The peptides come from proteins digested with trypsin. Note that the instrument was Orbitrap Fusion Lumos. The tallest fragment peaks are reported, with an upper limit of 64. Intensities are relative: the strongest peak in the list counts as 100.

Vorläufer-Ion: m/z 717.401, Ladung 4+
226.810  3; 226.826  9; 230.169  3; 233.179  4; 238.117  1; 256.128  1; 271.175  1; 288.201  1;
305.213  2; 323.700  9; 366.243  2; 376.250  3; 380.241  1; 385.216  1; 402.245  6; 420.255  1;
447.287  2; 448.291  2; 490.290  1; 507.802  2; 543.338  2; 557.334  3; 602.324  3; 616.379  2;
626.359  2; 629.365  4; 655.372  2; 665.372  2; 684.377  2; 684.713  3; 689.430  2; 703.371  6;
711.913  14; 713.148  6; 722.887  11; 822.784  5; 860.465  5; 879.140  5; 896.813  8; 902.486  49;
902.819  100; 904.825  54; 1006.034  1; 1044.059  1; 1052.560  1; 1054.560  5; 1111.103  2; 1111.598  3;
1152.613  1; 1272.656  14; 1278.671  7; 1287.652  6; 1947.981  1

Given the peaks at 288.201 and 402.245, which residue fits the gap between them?
Gap: 114.044 | Match: asparagine (N) | Residue mass: 114.043

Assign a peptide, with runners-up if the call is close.
[+304.2071]-AGGRLPASVSEDK[+304.2071]SSLTAENLR
Estimated probability: 99%
Alternatives: none found

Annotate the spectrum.
y2 (288.201), y3 (402.245), y5 (602.324), y6 (703.371), y10^2 (711.913), y16^2 (1006.034), y17^2 (1054.560), y18^2 (1111.103), b1 (376.250), b3 (490.290), b4^2 (323.700), b5^2 (380.241), b8^2 (507.802), b9^2 (557.334), b11^2 (665.372), b12^2 (722.887), b13^3 (626.359), b14^3 (655.372), b15^3 (684.377), b20^3 (860.465), y2-17 (271.175), y3-17 (385.216), b4-17 (629.365), b6-17^2 (420.255), precursor-17^4 (713.148), PAS-18 internal (238.117), PAS internal (256.128), tag ion (305.213), b15^3 iso1 (684.713), y18^2 iso1 (1111.598)

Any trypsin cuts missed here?
2 found, after R4 and K13.

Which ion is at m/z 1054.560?
m/z 1054.560: y17^2, the last 17 residues (PASVSEDKSSLTAENLR), charge 2+.

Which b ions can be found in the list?
b1, b3, b4, b5, b8, b9, b11, b12, b13, b14, b15 and b20.

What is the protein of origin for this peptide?
Type II secretion system protein GspG C-terminal domain-containing protein (Bd0224, Q6MR74), residues 95 to 116.